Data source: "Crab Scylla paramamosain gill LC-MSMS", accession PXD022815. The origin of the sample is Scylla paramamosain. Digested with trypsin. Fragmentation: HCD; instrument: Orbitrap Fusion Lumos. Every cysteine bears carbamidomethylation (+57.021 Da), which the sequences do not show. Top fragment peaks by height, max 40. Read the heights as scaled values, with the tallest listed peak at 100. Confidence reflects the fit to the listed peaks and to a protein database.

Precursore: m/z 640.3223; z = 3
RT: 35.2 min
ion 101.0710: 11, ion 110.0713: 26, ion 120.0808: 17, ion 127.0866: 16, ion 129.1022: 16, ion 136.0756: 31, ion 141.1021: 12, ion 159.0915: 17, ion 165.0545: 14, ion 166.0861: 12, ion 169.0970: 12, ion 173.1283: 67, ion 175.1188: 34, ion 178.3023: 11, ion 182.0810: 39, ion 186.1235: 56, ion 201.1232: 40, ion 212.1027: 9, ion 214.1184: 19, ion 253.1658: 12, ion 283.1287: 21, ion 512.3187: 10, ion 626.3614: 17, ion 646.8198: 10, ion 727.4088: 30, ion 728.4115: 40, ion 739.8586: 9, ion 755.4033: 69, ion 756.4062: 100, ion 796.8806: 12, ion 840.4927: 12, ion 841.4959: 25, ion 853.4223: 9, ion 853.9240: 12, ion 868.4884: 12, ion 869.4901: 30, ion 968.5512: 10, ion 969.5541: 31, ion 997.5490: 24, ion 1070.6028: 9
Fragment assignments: 186.1235 = a2 | 175.1188 = y1 | 136.0756 = immonium Y | 214.1184 = b2 | 159.0915 = immonium W | 796.8806 = y13++ | 853.9240 = y14++ iso1 | 646.8198 = y11++ | 853.4223 = y14++ | 739.8586 = y12++
Best hit: NVINWANVNERYEAAR - fairly confident
Modifications: none
Elemental formula: C83H127N27O26
Monoisotopic mass: 1917.9446 Da
Precursor error: +0.3 ppm
Intensity explained: 22%
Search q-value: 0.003
Protein match: superoxide dismutase (D2KHX0)
Position in protein: 266-281
Taxon: Scylla paramamosain